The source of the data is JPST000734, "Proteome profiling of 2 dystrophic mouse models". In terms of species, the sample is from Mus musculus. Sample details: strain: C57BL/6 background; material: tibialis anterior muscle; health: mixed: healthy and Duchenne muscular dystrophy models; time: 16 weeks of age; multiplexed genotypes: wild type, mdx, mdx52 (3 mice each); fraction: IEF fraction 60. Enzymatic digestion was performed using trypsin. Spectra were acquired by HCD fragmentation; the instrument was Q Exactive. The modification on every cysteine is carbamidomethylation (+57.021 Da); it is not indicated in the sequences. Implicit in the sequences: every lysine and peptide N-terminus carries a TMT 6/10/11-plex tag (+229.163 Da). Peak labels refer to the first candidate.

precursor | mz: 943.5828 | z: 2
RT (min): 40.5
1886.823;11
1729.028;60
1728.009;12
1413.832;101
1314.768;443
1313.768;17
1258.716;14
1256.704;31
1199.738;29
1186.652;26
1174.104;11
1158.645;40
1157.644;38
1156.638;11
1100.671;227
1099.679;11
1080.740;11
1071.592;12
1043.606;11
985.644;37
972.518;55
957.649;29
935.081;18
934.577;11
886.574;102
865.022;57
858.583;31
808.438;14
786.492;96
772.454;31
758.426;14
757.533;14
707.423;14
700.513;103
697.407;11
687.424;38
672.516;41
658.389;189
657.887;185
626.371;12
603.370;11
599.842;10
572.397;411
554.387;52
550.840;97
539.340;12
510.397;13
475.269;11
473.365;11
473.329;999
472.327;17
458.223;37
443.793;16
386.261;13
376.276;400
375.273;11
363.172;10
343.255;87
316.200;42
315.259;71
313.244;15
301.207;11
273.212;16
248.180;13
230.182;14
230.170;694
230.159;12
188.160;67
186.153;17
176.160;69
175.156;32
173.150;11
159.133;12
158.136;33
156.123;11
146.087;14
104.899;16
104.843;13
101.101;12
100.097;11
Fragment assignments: y(1) at 376.28; y(2) at 473.33; y(3) at 572.40; y(4) at 687.42; y(5) at 786.49; y(9) at 1186.65; y(10)++ at 772.45; b(1) at 343.26; b(2) at 700.51; b(3) at 757.53; b(4) at 886.57; b(5) at 985.64; b(6) at 1100.67; b(6)++ at 550.84; b(7) at 1199.74; b(8) at 1314.77; b(8)++ at 657.89; b(9) at 1413.83; b(9)++ at 707.42; y(3)-H2O at 554.39; a(1) at 315.26; a(2) at 672.52; a(4) at 858.58; a(5) at 957.65; prec-H2O++ at 934.58; whole tag at 230.17; b(8)++ isotope at 658.39; prec-H2O++ isotope at 935.08
Possible identities: {"IKGEVDVDVPK": "almost certain, 99%"}
PTMs: only the fixed ones
Molecular formula: C77[13C]12H151N16[15N]3O24
Precursor mass error: +0.9 ppm
Share of listed intensity explained: 81%
Bonds covered: 10 of 10
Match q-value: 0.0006
Measured neutral mass: 1885.151 Da
Order taken from the database: none